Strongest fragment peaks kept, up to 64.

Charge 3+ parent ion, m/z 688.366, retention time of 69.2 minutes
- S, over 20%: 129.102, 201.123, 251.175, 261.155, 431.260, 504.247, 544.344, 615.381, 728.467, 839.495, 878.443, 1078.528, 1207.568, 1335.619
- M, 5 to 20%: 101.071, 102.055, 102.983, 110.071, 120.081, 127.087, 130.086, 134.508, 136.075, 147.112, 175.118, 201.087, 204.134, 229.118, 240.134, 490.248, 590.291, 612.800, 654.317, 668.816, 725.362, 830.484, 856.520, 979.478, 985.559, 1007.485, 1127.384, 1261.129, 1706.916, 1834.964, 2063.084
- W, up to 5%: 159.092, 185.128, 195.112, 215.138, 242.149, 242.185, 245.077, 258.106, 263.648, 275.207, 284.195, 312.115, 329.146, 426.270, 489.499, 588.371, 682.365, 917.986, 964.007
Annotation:
147.112,y1 +K
204.134,y2 +G
261.155,y3 +G
431.260,y4 +K(+42.01)
544.344,y5 +L
615.381,y6 +A
728.467,y7 +L
856.520,y8 +Q
985.559,y9 +E
1706.916,y15
1834.964,y16 +Q
917.986,y16 2+
229.118,b2 +DL
878.443,b7
1007.485,b8 +E
504.247,b8 2+
1078.528,b9 +A
1207.568,b10 +E
1335.619,b11 +Q
129.102,y1-H2O
130.086,y1-NH3
839.495,y8-NH3
201.123,a2
682.365,p-H2O 3+
2063.084,p
185.128,int LA
201.087,int EA
242.149,int LQ
245.077,int DE
258.106,int EQ
284.195,int LK(+42.01)
329.146,int AEQ
426.270,int QLAL
101.071,imm. Q
102.055,imm. E
110.071,imm. H
Candidates, best first: {"DLQHRLDEAEQLALK(+42.01)GGK": "50%", "DLQHRLDEAEQIALK(+42.01)GGK": "50%"}

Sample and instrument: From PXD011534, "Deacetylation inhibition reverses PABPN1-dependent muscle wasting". Sampled organism(s): Mus musculus. Conditions of this sample: genotype: PABPN1 knockdown (shRNA); extract: acetyl-lysine peptide enrichment. The peptides come from proteins digested with trypsin. The mass spectrometer was Q Exactive.